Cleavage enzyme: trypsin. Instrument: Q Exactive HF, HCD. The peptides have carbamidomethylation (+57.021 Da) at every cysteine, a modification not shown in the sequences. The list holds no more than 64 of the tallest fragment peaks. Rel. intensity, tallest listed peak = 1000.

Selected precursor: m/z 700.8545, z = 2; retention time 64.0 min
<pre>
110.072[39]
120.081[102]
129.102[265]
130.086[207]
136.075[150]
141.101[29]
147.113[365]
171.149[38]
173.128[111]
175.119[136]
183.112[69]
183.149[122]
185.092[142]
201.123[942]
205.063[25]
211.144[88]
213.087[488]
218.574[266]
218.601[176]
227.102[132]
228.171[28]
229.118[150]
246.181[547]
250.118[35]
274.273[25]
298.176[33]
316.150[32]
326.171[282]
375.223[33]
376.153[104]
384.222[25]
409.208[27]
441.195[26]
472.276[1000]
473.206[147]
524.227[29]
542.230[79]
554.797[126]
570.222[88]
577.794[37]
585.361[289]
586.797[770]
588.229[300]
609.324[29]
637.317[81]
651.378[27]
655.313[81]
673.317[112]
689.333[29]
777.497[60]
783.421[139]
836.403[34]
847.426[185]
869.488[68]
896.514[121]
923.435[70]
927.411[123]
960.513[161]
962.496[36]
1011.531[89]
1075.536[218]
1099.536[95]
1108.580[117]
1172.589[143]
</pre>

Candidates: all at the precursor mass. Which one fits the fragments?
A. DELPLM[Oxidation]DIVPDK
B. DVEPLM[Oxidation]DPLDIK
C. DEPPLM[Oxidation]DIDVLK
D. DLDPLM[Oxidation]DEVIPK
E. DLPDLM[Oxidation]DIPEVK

E: DLPDLM[Oxidation]DIPEVK. Number of matched b and y ions: 1 for A, 6 for B, 2 for C, 8 for D and 13 for E.

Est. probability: 99%
Labelled peaks:
| m/z | ion |
|---|---|
| 129.10 | y1-H2O+ |
| 130.09 | y1-NH3+ |
| 147.11 | y1+ |
| 183.15 | int. LP-CO |
| 185.09 | int. PD-CO |
| 201.12 | a2+ |
| 211.14 | int. LP |
| 213.09 | int. PD |
| 227.10 | int. PE |
| 228.17 | y2-H2O+ |
| 229.12 | b2+ |
| 246.18 | y2+ |
| 298.18 | a3+ |
| 326.17 | b3+ |
| 375.22 | y3+ |
| 376.15 | int. DLM[Oxidation] |
| 441.20 | b4+ |
| 472.28 | y4+ |
| 473.21 | int. PDLM[Oxidation] |
| 554.80 | y10-CH4SO++ |
| 577.79 | y10-H2O++ |
| 585.36 | y5+ |
| 586.80 | y10++ |
| 637.32 | b6-CH4SO+ |
| 783.42 | y7-CH4SO+ |
| 847.43 | y7+ |
| 896.51 | y8-CH4SO+ |
| 960.51 | y8+ |
| 1011.53 | y9-CH4SO+ |
| 1075.54 | y9+ |
| 1172.59 | y10+ |